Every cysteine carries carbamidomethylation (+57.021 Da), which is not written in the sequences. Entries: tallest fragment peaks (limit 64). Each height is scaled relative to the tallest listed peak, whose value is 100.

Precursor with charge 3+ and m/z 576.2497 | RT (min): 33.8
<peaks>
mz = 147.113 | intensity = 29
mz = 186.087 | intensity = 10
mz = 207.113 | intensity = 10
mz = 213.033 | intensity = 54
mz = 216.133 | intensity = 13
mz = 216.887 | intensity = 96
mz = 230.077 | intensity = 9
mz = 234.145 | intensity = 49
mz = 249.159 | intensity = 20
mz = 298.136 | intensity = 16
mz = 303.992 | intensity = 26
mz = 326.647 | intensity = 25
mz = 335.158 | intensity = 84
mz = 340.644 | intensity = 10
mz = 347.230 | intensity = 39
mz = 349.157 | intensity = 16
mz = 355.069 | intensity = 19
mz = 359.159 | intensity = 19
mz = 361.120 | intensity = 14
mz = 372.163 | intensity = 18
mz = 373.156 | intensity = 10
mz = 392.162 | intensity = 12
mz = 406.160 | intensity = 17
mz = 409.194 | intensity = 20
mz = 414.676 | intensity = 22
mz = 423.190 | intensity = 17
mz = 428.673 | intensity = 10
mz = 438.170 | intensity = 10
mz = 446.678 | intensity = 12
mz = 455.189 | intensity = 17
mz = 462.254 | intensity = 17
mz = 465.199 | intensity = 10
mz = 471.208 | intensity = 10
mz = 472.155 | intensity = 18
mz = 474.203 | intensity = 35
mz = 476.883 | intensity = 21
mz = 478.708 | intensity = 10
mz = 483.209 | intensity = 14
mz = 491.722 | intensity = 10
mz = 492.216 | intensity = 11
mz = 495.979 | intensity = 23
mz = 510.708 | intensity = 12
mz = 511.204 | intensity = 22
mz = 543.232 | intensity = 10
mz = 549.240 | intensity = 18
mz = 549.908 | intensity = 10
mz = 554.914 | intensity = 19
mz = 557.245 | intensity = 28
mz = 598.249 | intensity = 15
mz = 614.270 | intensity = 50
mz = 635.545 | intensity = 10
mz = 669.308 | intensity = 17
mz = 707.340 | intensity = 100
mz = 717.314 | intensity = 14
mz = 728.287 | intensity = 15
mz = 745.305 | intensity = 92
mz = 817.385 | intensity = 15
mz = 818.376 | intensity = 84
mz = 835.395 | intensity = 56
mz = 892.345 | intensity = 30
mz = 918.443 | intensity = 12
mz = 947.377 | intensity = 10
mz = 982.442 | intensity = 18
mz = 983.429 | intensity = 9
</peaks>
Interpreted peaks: y_6 707.340, b_7 745.305, y_7-17 818.376, y_7 835.395, b_6 614.270, y_2 234.145, y_3 347.230, internal MNDL 474.203, b_8 892.345, y_1 147.113, b_5 557.245, y_7-18(2+) 409.194, parent-64(3+) 554.914, y_8 982.442, b_3 372.163, y_4 462.254, y_7-18 817.385, b_7-17 728.287, y_8-17(2+) 483.209, a_7 717.314, internal MND 361.120, y_2-18 216.133, b_9(2+) 510.708, b_8(2+) 446.678, b_8-17(2+) 438.170, y_8(2+) 491.722, b_7(2+) 373.156, internal GQ 186.087, a_2 207.113, internal ND 230.077
Plausible peptides:
* FSHGQGMM(ox)QMNDLSK, 0.99
Modifications: oxidation on M8 | Elemental formula: C70H111N21O24S3 | Theoretical neutral mass: 1725.7273 Da | Intensity explained: 54% | Bond coverage: 10 of 14 | Protein match: ES1 protein, mitochondrial (es1, Q90257) | Position in protein: 105-119 | Taxon: Danio rerio | Precursor neutral mass: 1725.727 Da | Order taken from the database: F1-H3, G4-Q5, M10-N11

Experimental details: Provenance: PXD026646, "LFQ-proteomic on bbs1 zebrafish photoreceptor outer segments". This sample is of Danio rerio origin. Experimental condition: material: photoreceptor outer segments (retina); genotype: wild type sibling; time: adult, 5 months; extract: sucrose gradient enriched outer segments. The sample was digested using trypsin. Fragmentation by HCD; spectra measured on Q Exactive HF.